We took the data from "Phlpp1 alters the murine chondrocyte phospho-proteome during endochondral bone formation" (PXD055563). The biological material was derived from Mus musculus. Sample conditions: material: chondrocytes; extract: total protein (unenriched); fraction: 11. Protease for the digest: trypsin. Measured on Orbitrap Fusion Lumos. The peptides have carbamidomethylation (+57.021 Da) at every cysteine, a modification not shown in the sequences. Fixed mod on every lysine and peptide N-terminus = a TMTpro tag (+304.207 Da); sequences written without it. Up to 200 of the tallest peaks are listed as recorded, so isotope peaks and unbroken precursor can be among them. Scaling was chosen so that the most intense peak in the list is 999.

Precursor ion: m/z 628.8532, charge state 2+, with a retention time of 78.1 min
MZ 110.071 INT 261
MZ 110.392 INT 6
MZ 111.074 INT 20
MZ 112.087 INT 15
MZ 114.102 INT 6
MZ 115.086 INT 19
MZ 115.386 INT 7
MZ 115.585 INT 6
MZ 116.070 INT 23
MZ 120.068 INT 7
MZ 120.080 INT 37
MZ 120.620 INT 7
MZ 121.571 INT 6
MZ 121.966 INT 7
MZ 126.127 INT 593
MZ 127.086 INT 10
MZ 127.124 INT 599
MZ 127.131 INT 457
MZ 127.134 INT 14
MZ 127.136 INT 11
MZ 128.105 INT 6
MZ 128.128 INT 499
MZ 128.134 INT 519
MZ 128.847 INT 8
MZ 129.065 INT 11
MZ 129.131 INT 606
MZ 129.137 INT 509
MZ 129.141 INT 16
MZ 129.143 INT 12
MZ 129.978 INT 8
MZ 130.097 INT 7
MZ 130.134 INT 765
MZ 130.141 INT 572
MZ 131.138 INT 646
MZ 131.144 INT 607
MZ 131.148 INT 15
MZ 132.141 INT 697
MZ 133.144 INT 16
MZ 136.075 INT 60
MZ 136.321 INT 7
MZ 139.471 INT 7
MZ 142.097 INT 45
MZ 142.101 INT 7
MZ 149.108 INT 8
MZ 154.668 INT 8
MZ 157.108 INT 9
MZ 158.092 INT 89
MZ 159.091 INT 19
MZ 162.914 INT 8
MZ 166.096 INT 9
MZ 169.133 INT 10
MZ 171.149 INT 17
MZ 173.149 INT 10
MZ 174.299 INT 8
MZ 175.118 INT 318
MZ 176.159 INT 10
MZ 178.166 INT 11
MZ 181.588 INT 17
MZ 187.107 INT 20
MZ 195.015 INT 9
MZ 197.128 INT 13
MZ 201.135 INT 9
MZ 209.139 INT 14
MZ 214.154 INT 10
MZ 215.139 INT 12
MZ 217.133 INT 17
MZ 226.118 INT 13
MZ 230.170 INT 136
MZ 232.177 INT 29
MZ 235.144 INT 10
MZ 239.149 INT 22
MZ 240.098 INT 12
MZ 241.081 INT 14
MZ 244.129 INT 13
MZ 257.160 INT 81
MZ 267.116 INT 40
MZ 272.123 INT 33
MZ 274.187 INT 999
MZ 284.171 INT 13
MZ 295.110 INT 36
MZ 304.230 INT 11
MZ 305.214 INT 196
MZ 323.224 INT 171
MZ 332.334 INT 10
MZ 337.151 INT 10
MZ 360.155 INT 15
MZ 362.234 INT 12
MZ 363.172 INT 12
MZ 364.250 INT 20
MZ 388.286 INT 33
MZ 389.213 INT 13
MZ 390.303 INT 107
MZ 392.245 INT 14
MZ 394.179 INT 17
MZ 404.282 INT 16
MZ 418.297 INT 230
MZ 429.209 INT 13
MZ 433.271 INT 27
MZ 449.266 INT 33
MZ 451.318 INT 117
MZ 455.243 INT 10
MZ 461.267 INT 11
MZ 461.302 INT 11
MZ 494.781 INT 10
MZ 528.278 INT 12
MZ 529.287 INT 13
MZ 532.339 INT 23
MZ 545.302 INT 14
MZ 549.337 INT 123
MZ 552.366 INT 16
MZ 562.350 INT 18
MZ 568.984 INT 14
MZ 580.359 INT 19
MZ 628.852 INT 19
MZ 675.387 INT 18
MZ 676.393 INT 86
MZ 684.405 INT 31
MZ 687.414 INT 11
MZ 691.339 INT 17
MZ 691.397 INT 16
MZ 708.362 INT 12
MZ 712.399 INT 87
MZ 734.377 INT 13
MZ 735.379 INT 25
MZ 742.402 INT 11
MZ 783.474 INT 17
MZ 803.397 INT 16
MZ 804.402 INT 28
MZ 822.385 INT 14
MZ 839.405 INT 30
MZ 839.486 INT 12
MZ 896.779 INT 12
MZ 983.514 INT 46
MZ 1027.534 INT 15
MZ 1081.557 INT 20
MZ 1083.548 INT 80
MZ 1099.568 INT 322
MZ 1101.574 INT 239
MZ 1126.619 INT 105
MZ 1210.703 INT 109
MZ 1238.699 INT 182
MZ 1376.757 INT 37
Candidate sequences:
1. IMYVGDVR [99%]
Modified residues: only the fixed ones
Monoisotopic mass: 1255.6919 Da
Share of listed intensity explained: 76%
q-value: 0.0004
Measured neutral mass: 1255.692 Da
Fragment matches: y1+ +R at 175.118; y2+ +V at 274.187; y3+ +D at 389.213; y5+ +VG at 545.302; y6+ +Y at 708.362; y7+ +M at 839.405; b1+ +I at 418.297; b2+ +M at 549.337; b3+ +Y at 712.399; b6+ +VGD at 983.514; y1-H2O+ at 157.108; y1-NH3+ at 158.092; y2-NH3+ at 257.160; y4-NH3+ at 429.209; y5-NH3+ at 528.278; y6-NH3+ at 691.339; y7-NH3+ at 822.385; a1+ at 390.303; a3+ at 684.405; parent++ at 628.852; internal MY-CO at 267.116; internal VGD at 272.123; internal MY at 295.110; internal MYV at 394.179; R-NH3 immonium at 112.087; Y immonium at 136.075; whole tag at 305.214; reporter at 126.127; reporter at 127.124; reporter at 127.131; reporter at 127.134; reporter at 127.136; reporter at 128.128; reporter at 128.134; reporter at 129.131; reporter at 129.137; reporter at 129.141; reporter at 129.143; reporter at 130.134; reporter at 130.141; reporter at 131.138; reporter at 131.144; reporter at 131.148; reporter at 132.141; reporter at 133.144